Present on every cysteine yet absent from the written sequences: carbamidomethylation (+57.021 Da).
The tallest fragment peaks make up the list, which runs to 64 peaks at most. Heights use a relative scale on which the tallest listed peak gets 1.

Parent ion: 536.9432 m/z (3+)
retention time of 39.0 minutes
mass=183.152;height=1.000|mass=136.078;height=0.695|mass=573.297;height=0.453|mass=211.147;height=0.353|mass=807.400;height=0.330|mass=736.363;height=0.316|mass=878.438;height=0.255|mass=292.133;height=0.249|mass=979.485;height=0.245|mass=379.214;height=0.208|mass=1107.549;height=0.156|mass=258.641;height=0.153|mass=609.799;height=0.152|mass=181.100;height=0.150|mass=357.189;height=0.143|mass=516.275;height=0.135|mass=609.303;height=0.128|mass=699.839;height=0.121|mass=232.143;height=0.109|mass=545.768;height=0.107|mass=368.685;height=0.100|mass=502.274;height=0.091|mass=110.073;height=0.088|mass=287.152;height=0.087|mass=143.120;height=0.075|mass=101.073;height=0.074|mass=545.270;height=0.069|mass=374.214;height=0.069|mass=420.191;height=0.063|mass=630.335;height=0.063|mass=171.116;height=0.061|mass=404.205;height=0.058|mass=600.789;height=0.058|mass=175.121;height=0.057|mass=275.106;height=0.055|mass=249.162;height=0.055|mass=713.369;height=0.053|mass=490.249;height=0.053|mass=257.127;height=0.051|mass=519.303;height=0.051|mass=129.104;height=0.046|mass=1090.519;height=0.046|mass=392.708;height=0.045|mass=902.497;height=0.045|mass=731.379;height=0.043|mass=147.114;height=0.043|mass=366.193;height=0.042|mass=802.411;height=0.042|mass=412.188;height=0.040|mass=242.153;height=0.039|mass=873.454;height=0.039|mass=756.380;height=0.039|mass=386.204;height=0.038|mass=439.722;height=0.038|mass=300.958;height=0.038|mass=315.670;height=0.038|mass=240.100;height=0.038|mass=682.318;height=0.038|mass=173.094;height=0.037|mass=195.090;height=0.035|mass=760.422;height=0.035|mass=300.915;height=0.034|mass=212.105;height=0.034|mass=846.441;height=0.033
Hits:
#1 PIYQQTAAYGHFGR [99%]
Mods: none | Chemical formula: C74H105N21O20 | Precursor error: +14.5 ppm | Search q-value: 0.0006 | Measured neutral mass: 1607.808 Da | Residues the ladder does not order: none
Labelled peaks:
101.07 imm. Q
110.07 imm. H
136.08 imm. Y
173.09 TA internal
175.12 y1
183.15 a2
195.09 GH internal
211.15 b2
232.14 y2
257.13 QQ internal
258.64 y4 2+
287.15 y5 2+
292.13 YQ internal
368.69 y6 2+
374.21 b3
379.21 y3
404.21 y7 2+
420.19 YQQ internal
439.72 y8 2+
490.25 y9 2+
502.27 b4
516.28 y4
545.27 y10-H2O 2+
545.77 y10-NH3 2+
573.30 y5
609.30 y11-H2O 2+
609.80 y11-NH3 2+
630.34 b5
699.84 y12 2+
713.37 b6-H2O
731.38 b6
736.36 y6
756.38 y13 2+
802.41 b7
807.40 y7
873.45 b8
878.44 y8
979.49 y9
1090.52 y10-NH3
1107.55 y10

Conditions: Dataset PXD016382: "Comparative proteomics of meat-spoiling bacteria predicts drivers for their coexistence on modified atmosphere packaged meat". Conditions of this sample: material: bacterial cells; medium: meat simulation medium; time: exponential growth phase. Protease: trypsin. Recorded with HCD fragmentation (instrument: Q Exactive HF-X).